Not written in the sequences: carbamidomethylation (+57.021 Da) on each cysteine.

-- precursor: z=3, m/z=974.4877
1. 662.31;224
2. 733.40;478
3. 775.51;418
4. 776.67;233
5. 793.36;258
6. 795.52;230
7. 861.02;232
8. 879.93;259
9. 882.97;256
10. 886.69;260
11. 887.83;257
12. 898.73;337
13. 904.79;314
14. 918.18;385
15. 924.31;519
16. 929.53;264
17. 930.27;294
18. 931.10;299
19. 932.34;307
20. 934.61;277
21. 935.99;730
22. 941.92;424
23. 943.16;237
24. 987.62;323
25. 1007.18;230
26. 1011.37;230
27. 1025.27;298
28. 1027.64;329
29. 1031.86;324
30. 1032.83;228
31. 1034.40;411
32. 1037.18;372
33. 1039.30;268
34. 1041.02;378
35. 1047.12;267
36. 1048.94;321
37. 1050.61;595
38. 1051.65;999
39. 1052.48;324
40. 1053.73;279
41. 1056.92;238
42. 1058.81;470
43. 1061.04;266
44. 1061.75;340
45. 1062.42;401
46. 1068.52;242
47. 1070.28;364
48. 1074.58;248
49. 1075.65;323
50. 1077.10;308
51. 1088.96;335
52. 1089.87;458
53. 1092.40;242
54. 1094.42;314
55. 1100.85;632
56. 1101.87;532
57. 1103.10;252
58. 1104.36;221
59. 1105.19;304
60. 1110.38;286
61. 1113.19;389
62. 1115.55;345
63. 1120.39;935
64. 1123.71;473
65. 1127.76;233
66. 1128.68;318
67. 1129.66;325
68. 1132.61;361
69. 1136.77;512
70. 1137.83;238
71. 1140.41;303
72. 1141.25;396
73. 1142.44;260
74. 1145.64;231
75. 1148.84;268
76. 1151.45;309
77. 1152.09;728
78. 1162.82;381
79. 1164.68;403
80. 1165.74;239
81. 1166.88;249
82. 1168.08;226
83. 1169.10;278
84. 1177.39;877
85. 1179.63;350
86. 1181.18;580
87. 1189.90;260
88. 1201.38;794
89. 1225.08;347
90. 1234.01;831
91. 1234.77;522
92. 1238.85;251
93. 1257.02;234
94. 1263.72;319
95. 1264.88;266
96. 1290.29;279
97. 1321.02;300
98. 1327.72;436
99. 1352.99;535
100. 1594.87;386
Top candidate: DLNILNHMVETNAEYLM(ox)ELTNKTKA
How sure: 99%
Chemical formula: C125H205N33O43S2; Mass error: +3.5 ppm; Intensity explained: 24%; Cleavages seen: 13 of 24; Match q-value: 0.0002; Source protein: Probable UTP--glucose-1-phosphate uridylyltransferase (fyu1, P78811); Residues: 259-283; Species: Schizosaccharomyces pombe; Measured neutral mass: 2920.441 Da; Order not fixed by the main ion series: D1-N3, H7-V9, T11-A13, M17-E18, N21-T23, K24-A25
Peaks accounted for:
- y6, 662.31
- b13^2+, 733.40
- y7, 775.51
- y7 13C, 776.67
- b16^2+, 935.99
- b9, 1050.61
- y9 or y18^2+, 1051.65
- y19^2+, 1120.39
- y10, 1164.68
- y10 13C, 1165.74
- y20^2+, 1177.39
- b10, 1179.63
- b20^2+, 1181.18
- y22^2+, 1290.29
- y11, 1327.72
- b23^2+, 1352.99
- b14, 1594.87

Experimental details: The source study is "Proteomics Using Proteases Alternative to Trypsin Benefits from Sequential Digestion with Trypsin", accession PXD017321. Taxonomy: Schizosaccharomyces pombe OY26. Sample conditions: strain: oy26; material: whole cell lysate; extract: in-gel digest with AspN. Cleavage enzyme: Asp-N. For these measurements the instrument was LTQ Orbitrap Elite and fragmentation was done by CID. Low-resolution MS/MS; allow 0.5 m/z on fragment masses.